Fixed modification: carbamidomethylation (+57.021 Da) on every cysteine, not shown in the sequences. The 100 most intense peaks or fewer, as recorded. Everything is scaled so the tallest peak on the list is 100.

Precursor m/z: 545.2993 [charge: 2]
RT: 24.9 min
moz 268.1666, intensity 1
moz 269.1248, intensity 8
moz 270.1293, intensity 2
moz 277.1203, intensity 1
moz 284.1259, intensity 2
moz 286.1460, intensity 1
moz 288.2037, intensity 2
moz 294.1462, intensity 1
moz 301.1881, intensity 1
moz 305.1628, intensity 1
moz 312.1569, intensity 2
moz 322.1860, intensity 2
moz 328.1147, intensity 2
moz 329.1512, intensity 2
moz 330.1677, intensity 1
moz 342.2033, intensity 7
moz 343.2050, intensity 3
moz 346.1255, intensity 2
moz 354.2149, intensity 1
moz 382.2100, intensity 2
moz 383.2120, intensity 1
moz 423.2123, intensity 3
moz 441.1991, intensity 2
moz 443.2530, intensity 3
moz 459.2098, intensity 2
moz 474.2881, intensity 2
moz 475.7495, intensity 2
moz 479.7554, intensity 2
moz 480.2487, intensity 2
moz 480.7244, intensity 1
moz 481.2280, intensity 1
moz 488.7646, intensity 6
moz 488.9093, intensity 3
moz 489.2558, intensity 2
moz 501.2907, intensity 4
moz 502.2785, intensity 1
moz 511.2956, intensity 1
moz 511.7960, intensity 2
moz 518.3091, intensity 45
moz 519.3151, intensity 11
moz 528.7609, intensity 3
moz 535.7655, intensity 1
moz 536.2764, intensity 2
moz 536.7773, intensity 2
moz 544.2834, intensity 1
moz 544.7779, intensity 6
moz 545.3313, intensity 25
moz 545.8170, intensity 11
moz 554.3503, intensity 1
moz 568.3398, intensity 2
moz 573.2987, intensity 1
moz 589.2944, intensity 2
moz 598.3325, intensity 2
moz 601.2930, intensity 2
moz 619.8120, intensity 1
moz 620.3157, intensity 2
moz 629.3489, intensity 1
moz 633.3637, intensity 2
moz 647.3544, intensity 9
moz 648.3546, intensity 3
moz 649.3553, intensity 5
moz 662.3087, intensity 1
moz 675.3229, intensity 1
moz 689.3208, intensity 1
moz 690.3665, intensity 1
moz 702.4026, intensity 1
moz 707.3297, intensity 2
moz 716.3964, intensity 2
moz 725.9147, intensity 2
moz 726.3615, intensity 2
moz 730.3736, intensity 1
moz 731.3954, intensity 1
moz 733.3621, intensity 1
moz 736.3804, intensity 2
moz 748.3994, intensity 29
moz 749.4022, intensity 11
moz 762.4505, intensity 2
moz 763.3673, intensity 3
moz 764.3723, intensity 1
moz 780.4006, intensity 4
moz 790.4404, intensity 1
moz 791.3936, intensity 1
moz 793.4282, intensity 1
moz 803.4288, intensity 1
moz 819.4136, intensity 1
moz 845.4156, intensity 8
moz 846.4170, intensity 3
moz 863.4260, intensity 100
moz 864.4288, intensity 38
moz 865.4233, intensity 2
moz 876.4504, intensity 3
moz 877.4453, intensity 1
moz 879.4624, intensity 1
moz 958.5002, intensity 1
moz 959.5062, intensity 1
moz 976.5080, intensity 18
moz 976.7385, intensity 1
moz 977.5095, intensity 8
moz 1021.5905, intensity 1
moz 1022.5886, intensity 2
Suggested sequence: LLDTEPVFR (confidence 99%)
Mods: none; Intensity explained: 67%; Protein match: Polyketide synthase type I (MXAN_4530, Q1D3S5); Taxon: Myxococcus xanthus
Peak assignments: y2-NH3 = 305.1628 | int. LDT-H2O = 312.1569 | y2 = 322.1860 | int. DTE-H2O = 328.1147 | int. LDT = 330.1677 | b3 = 342.2033 | b3 isotope = 343.2050 | int. DTE = 346.1255 | y7-H2O++ = 423.2123 | b4 = 443.2530 | int. LDTE = 459.2098 | y8-H2O++ = 479.7554 | y8-NH3++ = 480.2487 | y8++ = 488.7646 | y4-NH3 = 501.2907 | y4 = 518.3091 | y4 isotope = 519.3151 | precursor-NH3++ = 536.7773 | y5-H2O = 629.3489 | y5 = 647.3544 | y5 isotope = 648.3546 | y6 = 748.3994 | y6 isotope = 749.4022 | y7-H2O = 845.4156 | y7-H2O isotope = 846.4170 | y7 = 863.4260 | y7 isotope = 864.4288 | y8-H2O = 958.5002 | y8-H2O isotope = 959.5062 | y8 = 976.5080 | y8 isotope = 977.5095

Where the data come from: organism=Myxococcus xanthus DK 1622. The sample: strain: DK1622 background; material: cells. Digest: trypsin. MS2 spectra: HCD, acquired on Orbitrap Exploris 480.